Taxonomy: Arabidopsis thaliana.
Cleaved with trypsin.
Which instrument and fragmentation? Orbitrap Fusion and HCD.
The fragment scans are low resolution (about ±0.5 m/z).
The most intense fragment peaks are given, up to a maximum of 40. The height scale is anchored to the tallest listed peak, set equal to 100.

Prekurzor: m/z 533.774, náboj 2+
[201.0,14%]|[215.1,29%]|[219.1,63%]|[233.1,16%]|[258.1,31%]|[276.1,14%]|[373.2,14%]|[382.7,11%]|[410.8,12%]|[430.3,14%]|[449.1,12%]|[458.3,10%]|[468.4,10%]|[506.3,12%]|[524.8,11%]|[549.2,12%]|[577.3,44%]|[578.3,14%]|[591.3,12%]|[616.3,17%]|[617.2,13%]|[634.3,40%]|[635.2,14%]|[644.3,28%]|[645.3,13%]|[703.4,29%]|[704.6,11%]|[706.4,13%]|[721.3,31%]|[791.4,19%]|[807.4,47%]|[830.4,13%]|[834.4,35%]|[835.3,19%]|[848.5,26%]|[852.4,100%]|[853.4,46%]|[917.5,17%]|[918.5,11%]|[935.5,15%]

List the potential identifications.
  TIKDEGFGSL: confident, 99%

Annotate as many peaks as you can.
219.1 = y2 +SL, 276.1 = y3 +G, 852.4 = y8, 215.1 = b2 +TI, 458.3 = b4 +KD, 644.3 = b6 +EG, 791.4 = b7 +F, 848.5 = b8 +G, 935.5 = b9 +S, 468.4 = b9^2+, 258.1 = y3-18, 591.3 = y6-18, 830.4 = b8-18, 917.5 = b9-18, 430.3 = a4, 616.3 = a6, 524.8 = parent-18^2+, 645.3 = b6 M+1, 853.4 = y8 M+1, 918.5 = b9-18 M+1